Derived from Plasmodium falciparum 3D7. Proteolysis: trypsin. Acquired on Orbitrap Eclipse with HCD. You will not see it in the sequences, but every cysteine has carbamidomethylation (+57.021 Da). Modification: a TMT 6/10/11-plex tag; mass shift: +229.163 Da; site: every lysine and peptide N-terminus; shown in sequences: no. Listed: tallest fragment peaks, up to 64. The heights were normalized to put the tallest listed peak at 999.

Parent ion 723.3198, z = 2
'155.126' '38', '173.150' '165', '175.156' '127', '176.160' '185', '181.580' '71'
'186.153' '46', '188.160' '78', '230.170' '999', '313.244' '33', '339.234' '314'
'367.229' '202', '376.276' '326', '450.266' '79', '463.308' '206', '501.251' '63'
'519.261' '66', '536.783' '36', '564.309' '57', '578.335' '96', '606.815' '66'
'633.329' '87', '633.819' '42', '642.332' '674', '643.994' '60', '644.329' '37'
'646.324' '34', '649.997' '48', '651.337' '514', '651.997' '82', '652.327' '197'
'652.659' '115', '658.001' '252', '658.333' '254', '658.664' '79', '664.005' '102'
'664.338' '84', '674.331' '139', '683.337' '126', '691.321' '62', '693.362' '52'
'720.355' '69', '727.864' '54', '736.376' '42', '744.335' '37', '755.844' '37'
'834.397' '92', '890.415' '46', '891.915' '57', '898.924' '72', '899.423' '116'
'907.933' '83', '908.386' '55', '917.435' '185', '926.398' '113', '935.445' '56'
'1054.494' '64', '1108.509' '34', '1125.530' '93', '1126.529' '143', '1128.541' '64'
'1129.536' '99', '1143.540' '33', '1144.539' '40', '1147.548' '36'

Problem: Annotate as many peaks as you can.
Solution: y1 (376.276), y3 (651.337), b1 (367.229), y3-H2O (633.329), y4-H3PO4 (720.355), y5-H3PO4 (834.397), b2-CH4SO (450.266), b3-CH4SO (564.309), a1 (339.234), precursor-H3PO4²⁺ (674.331), precursor-CH4SO²⁺ (691.321), cleaved tag (230.170)

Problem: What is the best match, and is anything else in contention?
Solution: {"HM(ox)NS(ph)CDK": "99%"}